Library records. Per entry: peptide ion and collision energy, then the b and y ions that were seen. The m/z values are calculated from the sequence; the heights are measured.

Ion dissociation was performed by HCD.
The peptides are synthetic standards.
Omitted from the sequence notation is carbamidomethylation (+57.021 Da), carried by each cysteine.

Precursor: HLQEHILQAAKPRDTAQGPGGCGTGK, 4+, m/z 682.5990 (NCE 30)
204.134 14 y2
251.150 71 b2
323.159 71 b5++
367.169 29 y8++
379.701 100 b6++
395.679 14 y9++
436.243 43 b7++
500.272 57 b8++
508.251 29 b4
535.791 43 b9++
645.310 86 b5
646.682 14 b17+++
657.334 43 y20+++
729.841 57 y15++
733.330 29 y8
758.394 29 b6
790.351 29 y9
793.889 14 y16++
826.415 43 y24+++
829.407 43 y17++
864.110 29 y25+++
871.478 14 b7
928.955 57 y19++
985.497 43 y20++

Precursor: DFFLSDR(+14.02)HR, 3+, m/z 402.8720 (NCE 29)
175.119 18 y1
241.651 19 y3++
263.103 7 b2
299.164 1 y4++
312.178 5 y2
342.680 13 y5++
399.222 44 y6++
472.757 100 y7++
546.291 3 y8++

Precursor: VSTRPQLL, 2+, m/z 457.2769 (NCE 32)
132.102 14 y1
187.108 12 b2
245.186 9 y2
335.188 8 b6++
391.730 2 b7++
444.257 8 b4
470.297 6 y4
626.398 5 y5
669.368 46 b6
727.446 51 y6
782.452 13 b7
814.478 100 y7

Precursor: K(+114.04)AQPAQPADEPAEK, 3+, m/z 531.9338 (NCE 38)
147.113 5 y1
221.624 3 b3++
270.150 10 b4++
276.155 7 y2
305.669 4 b5++
314.182 16 b2
347.193 5 y3
428.706 17 y8++
442.241 100 b3
444.245 68 y4
539.294 9 b4
573.288 12 y5
610.331 39 b5
688.315 20 y6
738.389 8 b6
759.352 21 y7
856.405 66 y8

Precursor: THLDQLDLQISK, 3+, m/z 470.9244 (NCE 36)
147.113 36 y1
234.145 69 y2
239.114 100 b2
347.229 42 y3
352.198 45 b3
412.201 5 b7++
467.225 58 b4
475.287 15 y4
588.372 18 y5
595.283 61 b5
703.398 37 y6
708.367 8 b6
823.394 13 b7

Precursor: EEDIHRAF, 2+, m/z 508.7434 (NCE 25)
166.086 29 y1
237.123 9 y2
259.092 16 b2
265.645 7 y4++
322.187 17 y5++
374.119 25 b3
379.701 41 y6++
390.685 6 b6++
393.224 42 y3
426.204 27 b7++
444.222 21 y7++
530.283 100 y4
624.262 10 b5
643.367 28 y5
758.394 62 y6
780.363 8 b6
887.437 6 y7

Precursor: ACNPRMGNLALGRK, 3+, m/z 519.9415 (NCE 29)
147.113 4 y1
232.075 19 b2
237.163 1 y4++
272.682 5 y5++
329.224 2 y6++
360.235 9 y3
451.192 2 b8++
473.319 22 y4
507.734 6 b9++
544.357 18 y5
606.853 58 y11++
657.441 2 y6
663.875 100 y12++
743.890 13 y13++
901.377 11 b8
1014.461 3 b9
1085.498 1 b10

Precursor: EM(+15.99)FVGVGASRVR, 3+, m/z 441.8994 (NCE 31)
175.119 7 y1
277.085 4 b2
323.193 9 y6++
372.727 5 y7++
401.238 100 y8++
450.772 43 y9++
524.307 86 y10++
597.824 2 y11++
645.379 4 y6
801.469 3 y8

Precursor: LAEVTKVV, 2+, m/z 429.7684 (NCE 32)
118.086 47 y1
185.128 100 b2
217.155 16 y2
314.171 27 b3
345.250 36 y3
413.239 4 b4
446.297 36 y4
514.287 4 b5
545.366 19 y5
674.408 28 y6
745.445 27 y7

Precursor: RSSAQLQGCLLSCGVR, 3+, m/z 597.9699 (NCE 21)
175.119 14 y1
265.638 3 b5++
274.187 4 y2
322.180 25 b6++
331.209 16 y3
346.181 17 y6++
386.209 20 b7++
402.210 3 b4
402.723 6 y7++
414.720 20 b8++
482.739 14 y8++
491.239 21 y4
494.735 29 b9++
511.250 15 y9++
530.268 53 b5
551.277 44 b10++
575.279 3 y10++
578.271 100 y5
607.819 31 b11++
631.821 5 y11++
643.352 29 b6
651.335 12 b12++
691.356 80 y6
771.411 27 b7
774.885 4 y14++
804.440 24 y7
809.395 6 b15++
828.432 11 b8
964.470 17 y8
988.463 17 b9
1021.492 38 y9
1101.547 16 b10
1149.550 5 y10

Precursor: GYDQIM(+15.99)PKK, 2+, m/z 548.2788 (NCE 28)
147.113 19 y1
221.092 42 b2
275.208 6 y2
336.119 27 b3
372.261 62 y3
380.723 11 y6++
438.236 49 y7++
464.178 12 b4
519.296 42 y4
519.768 19 y8++
577.262 9 b5
632.380 40 y5
724.297 15 b6
760.439 33 y6
875.466 100 y7
949.445 2 b8

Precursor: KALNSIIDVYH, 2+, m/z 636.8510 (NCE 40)
156.077 100 y1
200.139 5 b2
313.223 7 b3
319.140 30 y2
418.208 6 y3
427.266 1 b4
428.250 4 b8++
514.298 3 b5
533.235 6 y4
627.382 4 b6
646.320 5 y5
740.466 2 b7
846.436 1 y7
855.493 6 b8
954.562 1 b9

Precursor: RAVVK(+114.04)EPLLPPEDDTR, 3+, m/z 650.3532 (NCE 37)
175.119 10 y1
276.167 64 y2
327.214 5 b3
366.662 17 y6++
391.194 10 y3
415.188 27 y7++
426.282 19 b4
447.761 4 b7++
504.303 4 b8++
506.221 6 y4
560.846 3 b9++
635.263 12 y5
668.420 7 b5
732.316 51 y6
797.463 25 b6
829.369 100 y7
894.516 3 b7
942.453 15 y8
1007.600 11 b8
1120.684 9 b9
1152.589 5 y10

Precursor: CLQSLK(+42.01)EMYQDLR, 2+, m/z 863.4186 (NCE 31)
175.119 17 y1
274.122 46 b2
288.203 70 y2
402.181 39 b3
403.230 12 y3
489.213 14 b4
531.289 14 y4
602.297 3 b5
694.352 32 y5
825.392 43 y6
954.435 80 y7
1124.541 95 y8
1237.625 36 y9
1324.657 100 y10
1452.715 34 y11